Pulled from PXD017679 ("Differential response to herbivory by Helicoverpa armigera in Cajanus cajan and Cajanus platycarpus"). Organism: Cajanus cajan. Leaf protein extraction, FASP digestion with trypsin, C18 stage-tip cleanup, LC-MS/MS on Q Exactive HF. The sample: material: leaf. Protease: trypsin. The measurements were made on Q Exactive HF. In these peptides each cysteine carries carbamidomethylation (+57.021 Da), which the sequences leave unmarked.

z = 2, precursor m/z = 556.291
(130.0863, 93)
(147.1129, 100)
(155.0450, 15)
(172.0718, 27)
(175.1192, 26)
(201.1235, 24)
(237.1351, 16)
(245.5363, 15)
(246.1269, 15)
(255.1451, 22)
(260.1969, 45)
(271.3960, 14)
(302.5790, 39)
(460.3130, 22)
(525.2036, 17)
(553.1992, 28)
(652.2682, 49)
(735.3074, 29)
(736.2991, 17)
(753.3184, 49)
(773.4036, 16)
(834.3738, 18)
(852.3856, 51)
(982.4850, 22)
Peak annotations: 147.1129 y1 | 260.1969 y2 | 460.3130 y4 | 172.0718 b2 | 553.1992 b5 | 652.2682 b6 | 753.3184 b7 | 852.3856 b8 | 130.0863 y1-NH3 | 155.0450 b2-NH3 | 735.3074 b7-H2O | 834.3738 b8-H2O | 525.2036 a5 | 201.1235 VT internal | 237.1351 HV internal
Hits:
- GNEDHVTVIK - 0.99
Mods: none
Monoisotopic mass: 1110.5669 Da
Intensity explained: 76%
Backbone bonds with an ion: 6 of 9
Taxon: Cajanus cajan
Neutral mass: 1110.567 Da
Residues whose order the peaks leave open: G1-N2, E3-H5